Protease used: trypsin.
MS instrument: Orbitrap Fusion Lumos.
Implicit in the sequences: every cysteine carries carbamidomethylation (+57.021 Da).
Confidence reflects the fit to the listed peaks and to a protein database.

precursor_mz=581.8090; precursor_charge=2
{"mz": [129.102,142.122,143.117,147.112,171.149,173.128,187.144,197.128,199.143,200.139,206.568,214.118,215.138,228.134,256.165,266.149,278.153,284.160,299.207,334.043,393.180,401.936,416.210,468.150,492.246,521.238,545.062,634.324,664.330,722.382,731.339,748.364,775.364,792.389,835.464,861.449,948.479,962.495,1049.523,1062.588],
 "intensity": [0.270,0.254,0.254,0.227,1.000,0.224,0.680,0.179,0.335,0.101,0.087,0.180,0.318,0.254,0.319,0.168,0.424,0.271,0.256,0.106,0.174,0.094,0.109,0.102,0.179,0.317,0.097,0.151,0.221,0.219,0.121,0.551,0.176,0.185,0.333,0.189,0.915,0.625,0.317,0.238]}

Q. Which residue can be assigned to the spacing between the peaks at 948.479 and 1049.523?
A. Delta = 101.044; match: threonine (T) (residue mass 101.048).

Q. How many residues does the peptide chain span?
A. The peptide has 10 residues.

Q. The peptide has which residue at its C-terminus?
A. Lysine, written K.

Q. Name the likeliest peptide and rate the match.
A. LTSINLNEMK (0.99)

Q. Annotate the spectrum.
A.
mz,ion
147.112,y1+ +K
278.153,y2+ +M
521.238,y4+ +NE
634.324,y5+ +L
748.364,y6+ +N
861.449,y7+ +I
948.479,y8+ +S
1049.523,y9+ +T
215.138,b2+ +LT
129.102,y1-H2O+
731.339,y6-NH3+
197.128,b2-H2O+
284.160,b3-H2O+
187.144,a2+
200.139,internal IN-CO
228.134,internal IN
416.210,internal TSIN
Probably co-isolated: VVGLQTAVDMK/2 at m/z 580.82, with b2+ 199.143, b3+ 256.165, y3+ 393.180, y4+ 492.246, y6+ 664.330, y7+ 792.389, y9+ 962.495